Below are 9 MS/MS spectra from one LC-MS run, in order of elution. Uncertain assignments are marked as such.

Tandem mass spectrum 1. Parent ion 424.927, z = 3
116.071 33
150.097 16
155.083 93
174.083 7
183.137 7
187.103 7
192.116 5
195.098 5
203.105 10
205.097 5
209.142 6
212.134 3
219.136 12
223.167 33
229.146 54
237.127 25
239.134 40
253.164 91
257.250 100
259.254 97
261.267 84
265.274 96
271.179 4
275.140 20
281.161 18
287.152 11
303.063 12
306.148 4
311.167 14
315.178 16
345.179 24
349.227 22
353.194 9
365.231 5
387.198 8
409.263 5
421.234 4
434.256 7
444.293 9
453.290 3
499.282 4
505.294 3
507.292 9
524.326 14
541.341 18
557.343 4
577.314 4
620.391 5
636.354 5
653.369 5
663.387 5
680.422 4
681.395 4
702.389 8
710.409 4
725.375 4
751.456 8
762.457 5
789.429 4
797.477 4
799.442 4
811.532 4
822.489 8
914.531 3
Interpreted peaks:
444.293	y4
541.341	y5 +P
271.179	y5++
349.227	y6++ +R
434.256	b1 +[+304.2071]-E
505.294	b2 +A
680.422	y6-NH3
751.456	y7-NH3
822.489	y8-NH3
ID: [+304.2071]-EAARPGVLR 90%
Formula: C49[13C]7H98N16[15N]2O15

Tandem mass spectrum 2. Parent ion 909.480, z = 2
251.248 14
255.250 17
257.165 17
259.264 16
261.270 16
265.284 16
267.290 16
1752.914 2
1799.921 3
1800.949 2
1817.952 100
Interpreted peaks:
1817.952	p
ID: [+304.2071]-SFANEEGEAQK[+304.2071] 60%

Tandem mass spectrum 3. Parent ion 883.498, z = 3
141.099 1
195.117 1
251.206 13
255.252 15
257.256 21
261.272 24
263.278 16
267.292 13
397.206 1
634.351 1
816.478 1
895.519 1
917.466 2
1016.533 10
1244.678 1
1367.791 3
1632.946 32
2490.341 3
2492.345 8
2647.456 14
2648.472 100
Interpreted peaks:
1367.791	y6
1632.946	y9 +PPA
634.351	b4
917.466	b7 +PEG
1016.533	b8 +V
2648.472	p
ID: [+304.2071]-GQSGPEGVPPAPEEEK[+304.2071]K[+304.2071] 90%
Formula: C98[13C]21H193N23[15N]6O37

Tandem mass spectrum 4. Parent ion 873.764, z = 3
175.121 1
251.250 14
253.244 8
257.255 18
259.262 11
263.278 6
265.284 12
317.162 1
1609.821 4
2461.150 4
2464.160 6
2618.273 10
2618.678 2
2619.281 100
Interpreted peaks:
175.121	y1 +R
1609.821	y11
2619.281	p
ID: [+304.2071]-FDC[+57.0215]APDK[+304.2071]GISQEQC[+57.0215]EAR 60%

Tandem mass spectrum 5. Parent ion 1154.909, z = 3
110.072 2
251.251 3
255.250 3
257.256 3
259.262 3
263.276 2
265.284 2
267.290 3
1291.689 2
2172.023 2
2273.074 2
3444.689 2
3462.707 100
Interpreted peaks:
1291.689	b9
2172.023	b17
2273.074	b18 +T
3462.707	p
110.072	immonium H
ID: [+304.2071]-APEPC[+57.0215]HPVVPEPC[+57.0215]PSNVTPEPC[+57.0215]QQK[+304.2071] 60%

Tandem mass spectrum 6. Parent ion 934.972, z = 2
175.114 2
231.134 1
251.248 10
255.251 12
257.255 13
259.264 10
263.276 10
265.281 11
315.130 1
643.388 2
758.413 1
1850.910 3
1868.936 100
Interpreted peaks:
643.388	y5
758.413	y6 +D
1868.936	p
ID: [+304.2071]-SMSDVSAEDIQNLR 60%

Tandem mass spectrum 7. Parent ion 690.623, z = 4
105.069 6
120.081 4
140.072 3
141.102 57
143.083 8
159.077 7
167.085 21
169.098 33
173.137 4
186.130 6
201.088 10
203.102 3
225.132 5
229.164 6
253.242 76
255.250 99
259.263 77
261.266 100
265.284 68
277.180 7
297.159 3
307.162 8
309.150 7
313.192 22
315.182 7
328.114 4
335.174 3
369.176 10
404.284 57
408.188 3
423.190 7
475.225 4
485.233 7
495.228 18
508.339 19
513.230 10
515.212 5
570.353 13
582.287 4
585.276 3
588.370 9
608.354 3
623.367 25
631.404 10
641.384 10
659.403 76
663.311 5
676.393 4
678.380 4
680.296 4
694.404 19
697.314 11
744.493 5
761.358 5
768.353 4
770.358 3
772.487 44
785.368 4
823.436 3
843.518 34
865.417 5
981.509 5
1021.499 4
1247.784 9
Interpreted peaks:
508.339	y2 +GK[+304.2071]
623.367	y3 +D
694.404	y4 +A
823.436	y5 +E
981.509	y7 +SA
404.284	b1 +[+304.2071]-V
588.370	b3 +PS
659.403	b4 +A
772.487	b5 +L
843.518	b6 +A
676.393	y4-H2O
570.353	b3-H2O
641.384	b4-H2O
631.404	a4
744.493	a5
513.230	int PASQE
ID: [+304.2071]-VPSALAPASQEPSPAASAEADGK[+304.2071] 90%
Formula: C107[13C]14H197N27[15N]4O41
Species: Cricetulus griseus

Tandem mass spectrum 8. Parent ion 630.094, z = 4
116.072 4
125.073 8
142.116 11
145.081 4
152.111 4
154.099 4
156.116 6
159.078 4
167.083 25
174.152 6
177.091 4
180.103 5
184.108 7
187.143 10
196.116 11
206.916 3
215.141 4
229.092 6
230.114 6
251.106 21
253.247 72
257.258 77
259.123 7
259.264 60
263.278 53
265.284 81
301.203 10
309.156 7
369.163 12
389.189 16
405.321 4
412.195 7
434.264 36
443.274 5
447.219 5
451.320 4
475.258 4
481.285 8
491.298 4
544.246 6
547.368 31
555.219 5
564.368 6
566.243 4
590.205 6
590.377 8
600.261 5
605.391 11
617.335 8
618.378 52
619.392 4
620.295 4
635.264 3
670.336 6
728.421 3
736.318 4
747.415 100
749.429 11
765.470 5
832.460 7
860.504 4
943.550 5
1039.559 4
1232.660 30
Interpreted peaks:
451.320	y1 +K[+304.2071]
605.391	y3 +GP
434.264	b1 +[+304.2071]-E
618.378	b3 +LA
747.415	b4 +E
860.504	b5 +I
943.550	b6-H2O
590.377	a3
309.156	int PPN
566.243	int PPPNC[+57.0215]
ID: [+304.2071]-ELAEITLDPPPNC[+57.0215]SAGPK[+304.2071] 90%
Formula: C98[13C]14H183N23[15N]4O35S

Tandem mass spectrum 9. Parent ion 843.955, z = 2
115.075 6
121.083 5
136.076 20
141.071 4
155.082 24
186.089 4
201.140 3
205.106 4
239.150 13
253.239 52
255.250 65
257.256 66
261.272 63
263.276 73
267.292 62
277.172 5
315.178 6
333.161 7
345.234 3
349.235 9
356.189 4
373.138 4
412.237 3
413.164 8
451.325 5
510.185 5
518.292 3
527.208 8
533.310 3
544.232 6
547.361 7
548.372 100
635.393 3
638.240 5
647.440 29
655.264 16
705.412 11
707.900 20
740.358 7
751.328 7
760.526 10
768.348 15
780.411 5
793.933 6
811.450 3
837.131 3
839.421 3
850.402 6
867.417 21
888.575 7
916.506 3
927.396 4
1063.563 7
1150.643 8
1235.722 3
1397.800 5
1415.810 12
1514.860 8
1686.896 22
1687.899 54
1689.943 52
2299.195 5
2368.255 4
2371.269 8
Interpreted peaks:
451.325	y1 +K[+304.2071]
548.372	y2 +P
647.440	y3 +V
760.526	y4 +L
888.575	y5 +Q
707.900	y10++
927.396	b8
ID: [+42.0106]-MVPGEENQLVPK[+304.2071] 99%
Formula: C68[13C]7H124N16[15N]2O23S

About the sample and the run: Organism: Cricetulus griseus. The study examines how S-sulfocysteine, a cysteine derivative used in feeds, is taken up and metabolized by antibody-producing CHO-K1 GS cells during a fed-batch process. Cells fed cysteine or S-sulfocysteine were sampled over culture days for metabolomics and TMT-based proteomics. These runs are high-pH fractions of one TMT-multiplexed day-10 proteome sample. Sample details: run type: fraction series; strain: CHO-K1 GS; material: cells; extract: tryptic peptides, high pH reversed-phase fraction; fraction: fraction 2. Peptides were produced with trypsin as the protease. Instrument | timsTOF Pro.